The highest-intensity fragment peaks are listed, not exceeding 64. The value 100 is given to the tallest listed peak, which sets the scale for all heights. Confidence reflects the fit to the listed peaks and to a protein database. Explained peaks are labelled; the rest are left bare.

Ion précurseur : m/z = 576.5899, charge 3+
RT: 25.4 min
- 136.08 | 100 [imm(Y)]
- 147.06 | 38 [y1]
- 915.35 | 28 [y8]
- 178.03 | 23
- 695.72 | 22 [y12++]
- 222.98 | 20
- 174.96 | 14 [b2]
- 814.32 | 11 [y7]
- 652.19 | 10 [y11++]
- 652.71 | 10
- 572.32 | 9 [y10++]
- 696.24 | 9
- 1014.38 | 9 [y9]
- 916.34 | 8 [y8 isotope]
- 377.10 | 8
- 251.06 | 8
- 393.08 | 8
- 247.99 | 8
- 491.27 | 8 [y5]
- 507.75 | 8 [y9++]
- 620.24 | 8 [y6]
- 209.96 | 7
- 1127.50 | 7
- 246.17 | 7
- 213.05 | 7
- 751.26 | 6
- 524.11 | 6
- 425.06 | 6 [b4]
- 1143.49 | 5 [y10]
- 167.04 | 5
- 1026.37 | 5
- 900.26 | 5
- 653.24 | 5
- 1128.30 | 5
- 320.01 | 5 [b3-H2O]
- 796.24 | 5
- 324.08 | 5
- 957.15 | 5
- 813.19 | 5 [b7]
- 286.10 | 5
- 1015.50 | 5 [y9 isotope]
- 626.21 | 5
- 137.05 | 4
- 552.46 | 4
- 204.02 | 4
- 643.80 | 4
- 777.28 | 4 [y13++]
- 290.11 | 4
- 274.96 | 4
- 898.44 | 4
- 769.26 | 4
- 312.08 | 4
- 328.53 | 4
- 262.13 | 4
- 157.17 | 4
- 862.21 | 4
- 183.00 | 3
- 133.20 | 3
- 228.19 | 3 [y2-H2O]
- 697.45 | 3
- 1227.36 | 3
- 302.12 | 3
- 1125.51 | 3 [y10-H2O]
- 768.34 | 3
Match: SSYSC(+57.02)EVTH(+57.02)EGSTVK
Confidence: more likely than not
Measured neutral mass: 1726.748 Da

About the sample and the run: The peptides result from digestion with trypsin. Fragmentation = HCD. The fragment scans are low resolution (about ±0.5 m/z).